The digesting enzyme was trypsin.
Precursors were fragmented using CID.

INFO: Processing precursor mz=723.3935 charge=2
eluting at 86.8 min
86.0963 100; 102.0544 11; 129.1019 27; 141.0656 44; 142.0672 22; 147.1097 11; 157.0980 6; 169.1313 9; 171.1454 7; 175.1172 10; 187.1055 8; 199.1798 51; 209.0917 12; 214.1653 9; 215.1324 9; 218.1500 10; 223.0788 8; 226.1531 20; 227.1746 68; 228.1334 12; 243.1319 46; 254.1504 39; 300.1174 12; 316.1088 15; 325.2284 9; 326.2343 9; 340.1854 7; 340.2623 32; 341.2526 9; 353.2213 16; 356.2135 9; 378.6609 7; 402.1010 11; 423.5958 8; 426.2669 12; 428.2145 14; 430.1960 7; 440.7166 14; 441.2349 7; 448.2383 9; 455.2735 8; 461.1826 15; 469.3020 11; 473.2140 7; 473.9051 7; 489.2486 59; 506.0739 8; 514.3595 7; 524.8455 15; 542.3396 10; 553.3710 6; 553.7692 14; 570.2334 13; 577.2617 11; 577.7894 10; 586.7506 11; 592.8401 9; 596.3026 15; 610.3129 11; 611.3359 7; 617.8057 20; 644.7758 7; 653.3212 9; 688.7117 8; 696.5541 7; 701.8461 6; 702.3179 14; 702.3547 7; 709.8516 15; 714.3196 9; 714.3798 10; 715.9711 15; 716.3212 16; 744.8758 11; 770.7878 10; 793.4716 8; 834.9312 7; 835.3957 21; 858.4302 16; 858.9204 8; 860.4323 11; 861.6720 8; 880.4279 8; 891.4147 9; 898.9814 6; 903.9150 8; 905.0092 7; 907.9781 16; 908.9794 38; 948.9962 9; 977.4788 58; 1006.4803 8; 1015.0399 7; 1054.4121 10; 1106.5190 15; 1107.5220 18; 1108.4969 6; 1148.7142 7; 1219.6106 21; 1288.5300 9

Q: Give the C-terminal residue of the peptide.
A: Arginine, symbol R.

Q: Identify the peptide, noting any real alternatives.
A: LIIEPVQFAMER
Assignment confidence: 99%

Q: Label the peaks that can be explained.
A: y1 +R = 175.1172 | y7 = 880.4279 | y7^2 = 440.7166 | y8 +P = 977.4788 | y8^2 = 489.2486 | y9 +E = 1106.5190 | y9^2 = 553.7692 | y10 +I = 1219.6106 | y10^2 = 610.3129 | b2 +LI = 227.1746 | b3 +I = 340.2623 | b4 +E = 469.3020 | b7 +PVQ = 793.4716 | a2 = 199.1798 | precursor-H2O^2 = 714.3798 | internal IEP = 340.1854 | L/I immonium = 86.0963 | E immonium = 102.0544 | y9+i = 1107.5220

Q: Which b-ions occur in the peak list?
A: b2, b3, b4 and b7.